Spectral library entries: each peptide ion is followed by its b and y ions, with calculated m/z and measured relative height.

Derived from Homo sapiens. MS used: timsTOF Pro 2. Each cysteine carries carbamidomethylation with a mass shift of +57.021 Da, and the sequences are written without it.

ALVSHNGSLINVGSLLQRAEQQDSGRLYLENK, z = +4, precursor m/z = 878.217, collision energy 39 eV
508.29	62	b5
540.30	61	y9++
553.80	55	b11++
622.33	37	b6
675.36	58	b14++
725.87	100	y12++
731.90	55	b15++
879.47	81	b9
992.55	36	y8
1081.07	34	y18++
1153.10	44	y20++
1194.61	7	y10
1216.14	66	b23++

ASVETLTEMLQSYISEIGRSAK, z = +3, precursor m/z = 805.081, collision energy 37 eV
258.14	5	b3
387.19	33	b4
461.28	22	y4
488.24	15	b5
518.30	32	y5
562.31	25	y10++
601.32	30	b6
605.82	43	y11++
631.39	22	y6
669.85	31	y12++
702.37	18	b7
726.40	32	y13++
791.92	50	y14++
831.41	12	b8
847.46	20	y8
856.44	49	y15++
906.96	90	y16++
960.55	19	y9
962.45	14	b9
963.50	31	y17++
1014.03	52	y18++
1075.53	23	b10
1078.55	100	y19++
1098.55	28	b20++
1123.61	8	y10
1128.08	19	y20++
1171.60	25	y21++
1203.59	19	b11
1210.64	14	y11
1338.70	12	y12
1451.79	14	y13
1453.69	11	b13

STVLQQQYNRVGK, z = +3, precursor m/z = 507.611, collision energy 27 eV
287.18	30	y5++
303.20	19	y3
368.71	23	y6++
401.24	18	b4
432.74	21	y7++
459.30	26	y4
496.77	13	y8++
529.30	16	b5
560.80	70	y9++
573.35	26	y5
609.81	37	b10++
617.34	53	y10++
666.87	100	y11++
717.40	25	y12++
736.41	38	y6
864.47	22	y7
992.53	31	y8

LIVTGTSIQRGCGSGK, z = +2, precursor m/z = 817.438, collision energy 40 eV
227.18	70	b2
672.39	60	b7
721.34	100	y7
849.40	67	y8
1069.64	68	b10
1207.58	70	y12
1308.63	71	y13
1407.70	20	y14

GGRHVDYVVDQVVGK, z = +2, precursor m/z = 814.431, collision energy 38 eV
303.20	56	y3
402.27	87	y4
530.33	61	y5
622.31	100	b6
645.36	85	y6
744.43	59	y7
785.37	65	b7
843.49	92	y8
884.44	43	b8
983.51	45	b9
1006.56	65	y9
1098.53	45	b10
1121.58	46	y10
1325.66	49	b12
1357.71	40	y12

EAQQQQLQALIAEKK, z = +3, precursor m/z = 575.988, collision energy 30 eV
351.23	41	y6++
571.35	52	y10++
588.37	29	y5
701.46	29	y6
763.44	100	y13++
772.49	16	y7
798.96	51	y14++
954.46	28	b8
1025.50	26	b9
1138.59	44	b10

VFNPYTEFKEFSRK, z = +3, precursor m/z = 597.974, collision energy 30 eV
247.14	25	b2
303.21	28	y2
361.19	31	b3
471.26	37	y7++
537.31	25	y4
586.31	41	y9++
666.36	16	y5
667.84	42	y10++
716.37	100	y11++
773.39	91	y12++
794.45	23	y6
846.92	42	y13++
851.39	26	b7
941.52	25	y7
1070.56	45	y8
1171.61	15	y9
1334.67	7	y10
1431.73	28	y11